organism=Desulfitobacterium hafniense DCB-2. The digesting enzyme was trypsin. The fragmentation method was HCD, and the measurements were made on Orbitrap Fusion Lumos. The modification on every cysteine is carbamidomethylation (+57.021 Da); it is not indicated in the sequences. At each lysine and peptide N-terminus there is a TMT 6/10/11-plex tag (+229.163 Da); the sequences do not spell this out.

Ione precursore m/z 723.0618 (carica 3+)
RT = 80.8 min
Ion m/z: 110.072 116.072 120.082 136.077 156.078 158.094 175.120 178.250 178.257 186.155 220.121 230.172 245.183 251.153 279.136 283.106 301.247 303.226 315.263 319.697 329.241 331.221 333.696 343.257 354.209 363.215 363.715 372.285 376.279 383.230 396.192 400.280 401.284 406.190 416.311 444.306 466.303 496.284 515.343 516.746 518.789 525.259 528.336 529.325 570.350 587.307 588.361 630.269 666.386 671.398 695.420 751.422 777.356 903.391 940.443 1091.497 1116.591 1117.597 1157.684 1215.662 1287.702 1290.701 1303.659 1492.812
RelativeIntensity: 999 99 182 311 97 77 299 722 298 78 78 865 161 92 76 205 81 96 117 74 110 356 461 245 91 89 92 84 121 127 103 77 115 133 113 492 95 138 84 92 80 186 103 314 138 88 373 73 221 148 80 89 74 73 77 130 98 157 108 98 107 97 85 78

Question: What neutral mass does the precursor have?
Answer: 2166.164 Da; that is (m/z − 1.00728) times 3.

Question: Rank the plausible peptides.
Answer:
* LGEHVVVIGGGNTAIDCAR | confident, 99%

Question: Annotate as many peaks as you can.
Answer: 175.120 y1+ +R | 406.190 y3+ +CA | 1091.497 y11+ | 1303.659 y13+ +VI | 343.257 b1+ +L | 400.280 b2+ +G | 529.325 b3+ +E | 666.386 b4+ +H | 333.696 b4++ | 383.230 b5++ +V | 158.094 y1-NH3+ | 315.263 a1+ | 372.285 a2+ | 110.072 Imm-H | 230.172 tag ion

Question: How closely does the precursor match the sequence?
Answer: From the calculated m/z, 723.0546, an error of +10.0 ppm follows.

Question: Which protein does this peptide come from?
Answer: Hydrogenase, Fe-only (Dhaf_2037, B8FRF9), residues 331 to 349.